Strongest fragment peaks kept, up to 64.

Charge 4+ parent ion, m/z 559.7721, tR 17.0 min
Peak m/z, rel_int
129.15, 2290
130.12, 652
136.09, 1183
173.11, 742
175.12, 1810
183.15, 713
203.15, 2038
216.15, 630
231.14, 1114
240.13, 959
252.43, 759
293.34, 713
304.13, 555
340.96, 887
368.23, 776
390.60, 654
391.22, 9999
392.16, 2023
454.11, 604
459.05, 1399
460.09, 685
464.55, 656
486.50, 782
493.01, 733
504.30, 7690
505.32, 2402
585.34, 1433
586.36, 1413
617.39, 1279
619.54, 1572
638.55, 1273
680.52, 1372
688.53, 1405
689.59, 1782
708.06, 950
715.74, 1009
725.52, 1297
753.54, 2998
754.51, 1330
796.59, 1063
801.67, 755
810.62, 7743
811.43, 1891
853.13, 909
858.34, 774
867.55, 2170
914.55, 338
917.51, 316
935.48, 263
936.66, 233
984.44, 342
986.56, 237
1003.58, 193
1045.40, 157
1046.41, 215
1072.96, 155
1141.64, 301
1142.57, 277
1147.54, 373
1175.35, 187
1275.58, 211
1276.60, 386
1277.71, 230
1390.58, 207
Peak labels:
m/z 175.12: y1 +R
m/z 304.13: y2 +E
m/z 391.22: y3 +S
m/z 504.30: y4 +L
m/z 617.39: y5 +L
m/z 231.14: b2 +MV
m/z 984.44: b9
m/z 1147.54: b10 +Y
m/z 1276.60: b11 +E
m/z 689.59: b12^2 +T
m/z 753.54: b14^2 +AG
m/z 810.62: b15^2 +N
m/z 680.52: b12-18^2
m/z 914.55: b17-18^2
m/z 203.15: a2
m/z 136.09: imm(Y)
m/z 392.16: y3 13C
m/z 505.32: y4 13C
m/z 1277.71: b11 13C
Best hit: MVSKEQGSHYETAGNLLSER
Confidence: 0.99
Molecular formula: C93H150N28O34S | Backbone bonds with an ion: 11 of 19 | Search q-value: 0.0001 | Protein match: Microtubule-actin cross-linking factor 1, isoforms 1/2/3/4 (Macf1, Q9QXZ0) | Precursor neutral mass: 2235.059 Da | Order not shown by the fragments: M1-V2, S3-H9, A13-G14

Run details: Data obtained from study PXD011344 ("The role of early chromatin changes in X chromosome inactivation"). Sample source (organism): Mus musculus. The study examines the order of chromatin and transcription changes during X chromosome loss of activity, induced by doxycycline-driven Xist expression in female mouse embryonic stem cells. To find HDAC3 interaction partners, anti-FLAG immunoprecipitations from endogenously 3xFLAG-tagged HDAC3 cells were compared with untagged parental cells by label-free mass spectrometry, in five replicates each. Enzyme: trypsin. Recorded with HCD fragmentation (instrument: Orbitrap Fusion). Fragments were measured at unit resolution, so match them within 0.5 m/z.